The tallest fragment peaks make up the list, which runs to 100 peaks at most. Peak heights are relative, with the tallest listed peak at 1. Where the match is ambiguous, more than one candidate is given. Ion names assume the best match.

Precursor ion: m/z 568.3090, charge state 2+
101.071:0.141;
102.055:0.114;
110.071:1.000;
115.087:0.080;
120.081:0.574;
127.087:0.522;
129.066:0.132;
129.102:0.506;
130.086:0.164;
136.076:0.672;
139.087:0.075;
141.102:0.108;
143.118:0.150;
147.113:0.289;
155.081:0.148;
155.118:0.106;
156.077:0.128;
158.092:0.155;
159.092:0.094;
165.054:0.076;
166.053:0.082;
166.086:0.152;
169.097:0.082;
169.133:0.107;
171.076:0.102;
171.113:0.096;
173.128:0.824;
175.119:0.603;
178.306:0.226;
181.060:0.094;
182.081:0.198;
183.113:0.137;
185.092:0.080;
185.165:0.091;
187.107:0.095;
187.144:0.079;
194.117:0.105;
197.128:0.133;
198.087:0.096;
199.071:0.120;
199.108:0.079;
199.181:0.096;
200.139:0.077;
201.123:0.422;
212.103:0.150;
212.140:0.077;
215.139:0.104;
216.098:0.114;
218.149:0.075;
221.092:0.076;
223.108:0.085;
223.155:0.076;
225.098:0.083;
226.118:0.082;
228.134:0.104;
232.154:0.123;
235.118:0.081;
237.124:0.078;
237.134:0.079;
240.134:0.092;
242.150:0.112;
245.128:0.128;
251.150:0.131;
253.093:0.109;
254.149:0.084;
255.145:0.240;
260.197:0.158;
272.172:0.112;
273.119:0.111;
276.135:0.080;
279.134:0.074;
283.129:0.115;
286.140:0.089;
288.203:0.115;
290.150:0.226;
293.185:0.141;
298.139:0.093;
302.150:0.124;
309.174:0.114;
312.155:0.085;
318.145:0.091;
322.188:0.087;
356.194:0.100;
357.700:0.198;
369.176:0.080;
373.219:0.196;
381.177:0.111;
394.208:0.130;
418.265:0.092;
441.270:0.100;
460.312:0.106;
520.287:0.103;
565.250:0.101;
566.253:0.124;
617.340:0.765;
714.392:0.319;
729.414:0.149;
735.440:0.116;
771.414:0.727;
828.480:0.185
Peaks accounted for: 147.113 [y1 +K]; 260.197 [y2 +L]; 460.312 [y4 +SI]; 735.440 [y6 +FQ]; 216.098 [b2 +TN]; 273.119 [b3 +G]; 129.102 [y1-H2O]; 130.086 [y1-NH3]; 198.087 [b2-H2O]; 199.071 [b2-NH3]; 101.071 [immonium Q]; 120.081 [immonium F]
Candidates, best first:
  TNGQFQSILK | 80%
Measured neutral mass: 1134.603 Da

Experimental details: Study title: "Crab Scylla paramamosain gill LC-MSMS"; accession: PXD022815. Sample origin: Scylla paramamosain. Enzyme: trypsin. Instrument used: Orbitrap Fusion Lumos. Fragmentation used: HCD.